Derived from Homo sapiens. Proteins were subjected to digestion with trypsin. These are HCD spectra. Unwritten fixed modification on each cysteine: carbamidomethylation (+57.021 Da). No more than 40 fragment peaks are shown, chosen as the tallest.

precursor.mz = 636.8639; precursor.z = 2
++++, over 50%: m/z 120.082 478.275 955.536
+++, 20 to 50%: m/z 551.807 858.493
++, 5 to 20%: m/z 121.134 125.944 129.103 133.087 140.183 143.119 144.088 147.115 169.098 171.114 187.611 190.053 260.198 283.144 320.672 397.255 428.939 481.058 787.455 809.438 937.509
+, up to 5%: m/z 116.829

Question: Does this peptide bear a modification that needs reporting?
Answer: No modification to report.

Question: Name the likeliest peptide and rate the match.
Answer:
- GIFPANYIHLK - almost certain

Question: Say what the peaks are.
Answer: 120.08 -> imm F | 129.10 -> y(1)-H2O | 143.12 -> a(2) | 147.12 -> y(1) | 169.10 -> internal-PA | 171.11 -> b(2) | 260.20 -> y(2) | 283.14 -> internal-PAN | 397.26 -> y(3) | 478.28 -> y(8)++ | 551.81 -> y(9)++ | 787.46 -> y(6) | 858.49 -> y(7) | 955.54 -> y(8)

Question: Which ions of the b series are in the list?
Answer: b2.

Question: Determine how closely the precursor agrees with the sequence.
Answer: Taking 636.8586 as the calculated m/z, the error equals +8.3 ppm.

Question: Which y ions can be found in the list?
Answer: y1, y2, y3, y6, y7, y8 and y9.